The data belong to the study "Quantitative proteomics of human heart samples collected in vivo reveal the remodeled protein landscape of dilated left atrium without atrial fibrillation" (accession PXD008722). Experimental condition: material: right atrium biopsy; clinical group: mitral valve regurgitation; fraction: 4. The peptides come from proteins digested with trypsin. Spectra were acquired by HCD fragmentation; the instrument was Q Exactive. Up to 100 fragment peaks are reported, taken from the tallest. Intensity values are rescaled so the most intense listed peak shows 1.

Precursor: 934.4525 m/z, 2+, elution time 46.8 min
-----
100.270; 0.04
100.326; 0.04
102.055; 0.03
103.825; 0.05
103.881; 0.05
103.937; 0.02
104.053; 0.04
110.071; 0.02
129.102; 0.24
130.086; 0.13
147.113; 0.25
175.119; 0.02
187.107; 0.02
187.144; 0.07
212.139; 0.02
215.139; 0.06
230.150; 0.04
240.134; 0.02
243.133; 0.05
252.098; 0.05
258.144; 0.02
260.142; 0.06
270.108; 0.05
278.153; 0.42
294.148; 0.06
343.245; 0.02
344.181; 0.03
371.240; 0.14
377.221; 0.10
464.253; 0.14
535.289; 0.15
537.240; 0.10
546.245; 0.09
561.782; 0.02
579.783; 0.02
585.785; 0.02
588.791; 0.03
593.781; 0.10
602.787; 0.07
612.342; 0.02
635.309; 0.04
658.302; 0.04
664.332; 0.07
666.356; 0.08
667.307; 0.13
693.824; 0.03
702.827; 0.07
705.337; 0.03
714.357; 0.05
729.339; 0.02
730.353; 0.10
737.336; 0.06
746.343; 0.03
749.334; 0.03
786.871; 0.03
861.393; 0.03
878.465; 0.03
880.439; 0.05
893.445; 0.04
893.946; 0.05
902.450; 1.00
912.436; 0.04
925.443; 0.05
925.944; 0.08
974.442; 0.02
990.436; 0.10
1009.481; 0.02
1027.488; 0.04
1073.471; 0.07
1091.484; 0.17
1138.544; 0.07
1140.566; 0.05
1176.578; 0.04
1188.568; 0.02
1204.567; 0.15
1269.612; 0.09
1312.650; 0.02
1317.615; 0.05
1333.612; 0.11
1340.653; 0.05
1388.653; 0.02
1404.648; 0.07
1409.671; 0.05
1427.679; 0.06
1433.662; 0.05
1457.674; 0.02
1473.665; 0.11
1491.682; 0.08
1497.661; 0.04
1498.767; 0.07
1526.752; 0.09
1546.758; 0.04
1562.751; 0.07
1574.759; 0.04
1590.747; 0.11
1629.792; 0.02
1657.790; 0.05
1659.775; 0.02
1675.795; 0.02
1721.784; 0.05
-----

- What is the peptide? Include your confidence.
  #1 TIRPM[Oxidation]DMETIEASVMK [good]

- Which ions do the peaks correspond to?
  {"902.450": "precursor-CH4SO²⁺", "278.153": "y2", "147.113": "y1", "129.102": "y1-H2O", "1091.484": "b9", "535.289": "y5", "1204.567": "b10", "464.253": "y4", "371.240": "b3", "667.307": "b11²⁺", "130.086": "y1-NH3", "1590.747": "b14", "1473.665": "b13-H2O", "1333.612": "b11", "593.781": "b10-H2O²⁺", "377.221": "y3", "730.353": "b6", "990.436": "b8", "537.240": "b9-H2O²⁺", "1526.752": "b14-CH4SO", "546.245": "b9²⁺", "1269.612": "b11-CH4SO", "1491.682": "b13", "666.356": "b6-CH4SO", "925.944": "precursor-NH3²⁺", "1138.544": "y10", "1562.751": "a14", "602.787": "b10²⁺", "664.332": "y6", "1404.648": "b12", "187.144": "a2", "1073.471": "b9-H2O", "702.827": "b12²⁺", "215.139": "b2", "737.336": "b13-H2O²⁺", "1427.679": "b13-CH4SO", "260.142": "y2-H2O", "1721.784": "b15", "243.133": "internal IE", "1140.566": "b10-CH4SO", "1340.653": "b12-CH4SO", "1433.662": "y13-CH4SO", "925.443": "precursor-H2O²⁺", "1657.790": "b15-CH4SO", "104.053": "immonium M", "658.302": "b11-H2O²⁺", "1027.488": "b9-CH4SO", "1176.578": "a10", "1497.661": "y13", "861.393": "b7", "786.871": "b14-H2O²⁺", "746.343": "b13²⁺", "878.465": "y8", "102.055": "immonium E", "749.334": "y13²⁺", "344.181": "internal ETI", "693.824": "b12-H2O²⁺", "240.134": "internal ASV-H2O", "187.107": "internal SV", "258.144": "internal ASV", "343.245": "a3"}

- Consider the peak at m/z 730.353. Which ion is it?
  What appears at m/z 730.353 is b6, namely the first 6 residues (TIRPMD), charge 1+.

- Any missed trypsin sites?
  None present.

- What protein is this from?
  Pyruvate dehydrogenase E1 component subunit beta, mitochondrial (PDHB, P11177), residues 270 to 285.